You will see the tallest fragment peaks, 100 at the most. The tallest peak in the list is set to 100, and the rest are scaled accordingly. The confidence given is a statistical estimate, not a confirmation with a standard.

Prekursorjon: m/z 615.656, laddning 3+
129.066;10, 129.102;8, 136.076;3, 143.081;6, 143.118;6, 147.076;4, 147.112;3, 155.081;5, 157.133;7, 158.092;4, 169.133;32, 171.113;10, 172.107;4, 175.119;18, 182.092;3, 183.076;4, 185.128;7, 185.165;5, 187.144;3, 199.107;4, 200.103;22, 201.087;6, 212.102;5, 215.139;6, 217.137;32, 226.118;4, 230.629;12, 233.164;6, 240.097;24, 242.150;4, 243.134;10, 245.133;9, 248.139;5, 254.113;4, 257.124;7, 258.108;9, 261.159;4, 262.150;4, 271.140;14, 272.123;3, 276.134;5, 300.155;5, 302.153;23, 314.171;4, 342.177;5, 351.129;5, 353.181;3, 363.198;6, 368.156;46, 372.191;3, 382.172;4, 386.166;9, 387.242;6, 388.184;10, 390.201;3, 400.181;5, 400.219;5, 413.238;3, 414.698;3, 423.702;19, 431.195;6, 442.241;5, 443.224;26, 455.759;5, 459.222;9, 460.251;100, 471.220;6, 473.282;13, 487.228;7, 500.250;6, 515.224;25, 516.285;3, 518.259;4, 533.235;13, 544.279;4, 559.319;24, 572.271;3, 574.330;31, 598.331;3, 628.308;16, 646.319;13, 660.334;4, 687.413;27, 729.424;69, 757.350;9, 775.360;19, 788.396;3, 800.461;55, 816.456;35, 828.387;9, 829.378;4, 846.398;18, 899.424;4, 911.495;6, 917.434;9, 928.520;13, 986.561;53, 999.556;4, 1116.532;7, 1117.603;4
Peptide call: EQQFIEAAQAIGVPTSR
Match confidence: very high
Species: Coprothermobacter proteolyticus
Annotated peaks: int(AA) (143.081), int(IG-CO) (143.118), int(AI-CO) (157.133), y1-NH3 (158.092), int(IG) (171.113), int(AQ-CO) (172.107), y1 (175.119), int(EA-H2O) (183.076), int(AI) (185.128), int(PT) (199.107), int(AQ) (200.103), int(EA) (201.087), int(IE-CO) (215.139), y4++ (230.629), int(FI-CO) (233.164), b2-H2O (240.097), int(AIG) (242.150), int(IE) (243.134), int(QF-CO) (248.139), int(EAA-H2O) (254.113), int(QQ) (257.124), b2 (258.108), int(FI) (261.159), y2 (262.150), int(AAQ) (271.140), int(EAA) (272.123), int(QF) (276.134), int(IEA) (314.171), int(AAQA) (342.177), y3 (363.198), b3-H2O (368.156), int(FIE-H2O) (372.191), b3 (386.166), int(FIE) (390.201), int(EAAQ) (400.181), y4-H2O (442.241), y4-NH3 (443.224), y9-H2O++ (455.759), y4 (460.251), b4-H2O (515.224), int(QFIE) (518.259), b4 (533.235), y5 (559.319), y6-H2O (598.331), b5-H2O (628.308), b5 (646.319), y7 (729.424), b6-H2O (757.350), b6 (775.360), y8 (800.461), b7-H2O (828.387), b7-NH3 (829.378), b7 (846.398), b8-H2O (899.424), y9-NH3 (911.495), b8 (917.434), y9 (928.520), y10 (999.556), b10 (1116.532)
Further peaks fit a co-eluting peptide: LMGLEITGGIAR/2 at m/z 615.85, with b2 (245.133), b3 (302.153), y5 (473.282), b5 (544.279), y6 (574.330), y7 (687.413), y8 (816.456), y10 (986.561), y11 (1117.603)

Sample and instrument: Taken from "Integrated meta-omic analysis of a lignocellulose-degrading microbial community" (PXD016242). The sample: organism: SEM1b microbial consortium (Ruminiclostridium thermocellum, Coprothermobacter proteolyticus, Methanothermobacter thermautotrophicus and others); material: cells from culture; medium: spruce cellulose medium; time: 13 h. Cleavage enzyme: trypsin. The instrument in this experiment was Q Exactive; ions were fragmented by HCD.